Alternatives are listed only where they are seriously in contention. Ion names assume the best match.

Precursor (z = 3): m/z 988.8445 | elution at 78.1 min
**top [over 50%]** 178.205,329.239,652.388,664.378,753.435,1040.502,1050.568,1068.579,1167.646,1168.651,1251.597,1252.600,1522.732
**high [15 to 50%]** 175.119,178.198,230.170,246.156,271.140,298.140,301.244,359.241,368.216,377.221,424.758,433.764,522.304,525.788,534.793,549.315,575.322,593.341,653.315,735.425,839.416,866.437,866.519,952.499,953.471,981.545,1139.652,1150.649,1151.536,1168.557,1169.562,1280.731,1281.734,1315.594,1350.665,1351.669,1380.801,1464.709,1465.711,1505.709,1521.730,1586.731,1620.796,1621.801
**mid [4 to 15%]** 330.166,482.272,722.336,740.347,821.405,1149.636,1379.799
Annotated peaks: 175.119 (y1) | 246.156 (y2) | 359.241 (y3) | 522.304 (y4) | 593.341 (y5) | 664.378 (y6) | 866.437 (y8) | 953.471 (y9) | 1040.502 (y10) | 1168.557 (y11) | 1315.594 (y12) | 329.239 (b1) | 652.388 (b4) | 753.435 (b5) | 866.519 (b6) | 981.545 (b7) | 1068.579 (b8) | 1167.646 (b9) | 1280.731 (b10) | 1379.799 (b11) | 1151.536 (y11-17) | 1251.597 (y12-64) | 1350.665 (y13-64) | 1464.709 (y14-64) | 1521.730 (y15-64) | 1620.796 (y16-64) | 735.425 (b5-18) | 1050.568 (b8-18) | 1149.636 (b9-18) | 301.244 (a1) | 1139.652 (a9) | 271.140 (int VGN) | 330.166 (int TID) | 653.315 (int PPETID) | 230.170 (whole tag) | 1150.649 (b9-18 isotope) | 1168.651 (b9 isotope) | 1169.562 (y11 isotope) | 1252.600 (y12-64 isotope) | 1281.734 (b10 isotope) | 1351.669 (y13-64 isotope) | 1380.801 (b11 isotope) | 1465.711 (y14-64 isotope) | 1522.732 (y15-64 isotope)
Possible sequences:
- [TMT6plex]-VPPETIDSVIVGNVM[Oxidation]QSSSDAAYLAR (99%)
Formula: C125[13C]4H211N32[15N]O44S; Precursor mass error: +0.1 ppm; Intensity explained: 79%; Bonds covered: 20 of 25; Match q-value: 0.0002; Observed mass: 2963.512 Da; Stretches of unproven order: P2-E4, G12-V14, S19-D20

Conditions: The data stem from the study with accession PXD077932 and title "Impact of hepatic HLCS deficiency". In terms of species, the sample is from Mus musculus. Sample details: run type: fraction series; material: liver; genotype: Hlcs floxed; time: 24 h fasted; tmt mix: eGFP-injected control and iCre-injected Hlcs liver knockout; fraction: 1. Digestion: trypsin. Fragmentation by HCD; spectra measured on Orbitrap Fusion Lumos.